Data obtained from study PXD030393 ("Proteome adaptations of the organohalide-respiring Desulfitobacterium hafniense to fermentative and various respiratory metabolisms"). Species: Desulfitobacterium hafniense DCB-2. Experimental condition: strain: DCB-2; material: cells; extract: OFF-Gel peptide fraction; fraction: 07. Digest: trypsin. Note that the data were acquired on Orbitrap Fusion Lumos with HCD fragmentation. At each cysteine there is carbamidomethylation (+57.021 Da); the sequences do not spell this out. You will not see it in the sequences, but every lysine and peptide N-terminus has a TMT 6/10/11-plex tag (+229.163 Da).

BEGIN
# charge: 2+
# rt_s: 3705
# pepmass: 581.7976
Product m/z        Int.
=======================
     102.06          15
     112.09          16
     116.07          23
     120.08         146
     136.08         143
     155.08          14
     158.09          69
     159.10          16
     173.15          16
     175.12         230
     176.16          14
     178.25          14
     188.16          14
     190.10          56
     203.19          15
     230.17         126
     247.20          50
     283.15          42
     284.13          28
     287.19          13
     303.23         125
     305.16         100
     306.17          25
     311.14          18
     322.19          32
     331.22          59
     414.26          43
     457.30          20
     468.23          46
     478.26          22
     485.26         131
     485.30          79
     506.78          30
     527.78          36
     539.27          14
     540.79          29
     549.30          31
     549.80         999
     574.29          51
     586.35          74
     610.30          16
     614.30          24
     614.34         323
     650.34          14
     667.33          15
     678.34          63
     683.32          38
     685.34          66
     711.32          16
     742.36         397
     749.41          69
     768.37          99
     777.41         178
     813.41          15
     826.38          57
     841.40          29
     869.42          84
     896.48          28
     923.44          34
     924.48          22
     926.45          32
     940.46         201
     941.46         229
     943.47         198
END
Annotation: y1 +R 175.12, y2 +F 322.19, y3 +Y 485.26, y5 +EA 685.34, b1 +T 331.22, b2 +M(ox) 478.26, b4 +EA 678.34, b5 +Y 841.40, y1-NH3 158.09, y2-NH3 305.16, y3-NH3 468.23, y4-NH3 539.27, y5-H2O 667.33, y6-CH4SO 768.37, b2-CH4SO 414.26, b4-CH4SO 614.34, b5-CH4SO 777.41, b6-CH4SO 924.48, a1 303.23, a4 650.34, a5 813.41, precursor-CH4SO++ 549.80, E immonium 102.06, R-NH3 immonium 112.09, F immonium 120.08, Y immonium 136.08, tag ion 230.17
Candidate: TM(ox)EAYFR
Assignment confidence: 55%
Close rivals: TM(ox)EYAFR (20%)
Measured neutral mass: 1161.581 Da